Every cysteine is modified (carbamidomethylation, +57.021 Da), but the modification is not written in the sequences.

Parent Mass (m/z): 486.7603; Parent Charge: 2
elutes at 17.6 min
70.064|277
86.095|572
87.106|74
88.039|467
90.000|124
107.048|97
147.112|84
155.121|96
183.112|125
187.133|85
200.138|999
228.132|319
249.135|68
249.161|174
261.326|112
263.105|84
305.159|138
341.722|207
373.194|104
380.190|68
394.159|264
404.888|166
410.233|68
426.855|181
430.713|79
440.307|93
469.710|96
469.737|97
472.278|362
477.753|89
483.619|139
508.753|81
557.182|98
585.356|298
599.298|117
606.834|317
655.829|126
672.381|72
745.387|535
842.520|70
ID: NLCLPVEK
Conf.: 0.95
Mods: only the fixed ones; Calculated mass: 971.5110 Da; Intensity explained: 48%; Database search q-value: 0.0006; Species: Equus caballus; Order not shown by the fragments: N1-L2, P5-E7
What each peak is: 147.11 = y1, 472.28 = y4, 585.36 = y5, 745.39 = y6, 373.19 = y6++, 228.13 = b2, 200.14 = a2, 477.75 = parent-H2O++, 70.06 = Imm-P, 86.10 = Imm-L/I

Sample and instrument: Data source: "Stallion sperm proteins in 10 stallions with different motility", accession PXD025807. This sample is of Equus caballus origin. Conditions of this sample: material: spermatozoa; method: reversed-phase UHPLC, positive ESI, Q-TOF, auto MS/MS, label-free. Enzyme used for proteolysis: trypsin. Precursor fragmentation: CID.